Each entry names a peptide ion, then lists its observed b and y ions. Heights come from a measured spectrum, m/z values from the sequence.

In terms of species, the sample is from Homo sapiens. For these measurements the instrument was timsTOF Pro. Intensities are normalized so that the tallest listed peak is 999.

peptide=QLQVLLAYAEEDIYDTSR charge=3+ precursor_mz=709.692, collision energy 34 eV
242.150;288 "b2"
370.208;109 "b3"
469.277;219 "b4"
582.361;129 "b5"
773.357;457 "y13++"
829.899;462 "y14++"
879.433;259 "y15++"
943.463;999 "y16++"
1000.005;154 "y17++"

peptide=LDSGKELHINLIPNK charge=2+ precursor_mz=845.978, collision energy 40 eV
261.156;67 "y2"
358.208;999 "y3"
471.293;418 "y4"
501.267;291 "b5"
584.377;133 "y5"
630.309;127 "b6"
698.420;73 "y6"
743.393;170 "b7"
811.504;61 "y7"
880.452;242 "b8"
948.562;309 "y8"
993.536;157 "b9"
1061.647;164 "y9"
1107.579;272 "b10"
1220.663;127 "b11"
1333.747;285 "b12"

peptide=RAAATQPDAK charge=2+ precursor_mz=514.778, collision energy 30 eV
218.150;448 "y2"
333.177;448 "y3"
370.220;266 "b4"
430.230;629 "y4"
471.267;999 "b5"
599.326;720 "b6"
696.379;65 "b7"
801.410;357 "y8"
811.406;707 "b8"
872.447;65 "y9"
882.443;363 "b9"